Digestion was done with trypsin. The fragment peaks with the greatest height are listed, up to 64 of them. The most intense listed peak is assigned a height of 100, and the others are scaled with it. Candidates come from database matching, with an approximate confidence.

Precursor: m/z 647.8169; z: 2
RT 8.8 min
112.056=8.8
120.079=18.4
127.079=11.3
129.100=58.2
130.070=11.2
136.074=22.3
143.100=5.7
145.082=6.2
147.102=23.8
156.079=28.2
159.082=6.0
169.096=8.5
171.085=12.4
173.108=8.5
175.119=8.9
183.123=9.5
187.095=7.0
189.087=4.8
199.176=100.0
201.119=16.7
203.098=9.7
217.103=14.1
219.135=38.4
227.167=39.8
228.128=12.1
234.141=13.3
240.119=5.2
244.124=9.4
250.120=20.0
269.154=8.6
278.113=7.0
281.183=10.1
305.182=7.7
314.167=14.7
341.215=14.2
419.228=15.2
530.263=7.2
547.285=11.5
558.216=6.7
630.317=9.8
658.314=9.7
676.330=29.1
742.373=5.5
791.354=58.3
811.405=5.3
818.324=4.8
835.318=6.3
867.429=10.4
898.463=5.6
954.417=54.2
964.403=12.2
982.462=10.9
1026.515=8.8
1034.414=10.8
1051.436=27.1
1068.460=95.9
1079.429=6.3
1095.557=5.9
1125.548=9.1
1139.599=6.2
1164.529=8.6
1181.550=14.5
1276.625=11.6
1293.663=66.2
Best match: LLNYDEQNASK
P(correct): 99%
Modified residues: none
Monoisotopic mass: 1293.6201 Da
Bonds covered: 9 of 10
Neutral mass: 1293.619 Da
Order taken from the database: S10-K11
Fragment matches:
- immonium Y, 136.074
- y_2, 234.141
- y_3, 305.182
- b_3, 341.215
- y_4, 419.228
- y_5-NH3, 530.263
- y_5, 547.285
- y_6-H2O, 658.314
- y_6, 676.330
- y_7, 791.354
- y_8, 954.417
- y_9-NH3, 1051.436
- y_9, 1068.460
- y_10-NH3, 1164.529
- y_10, 1181.550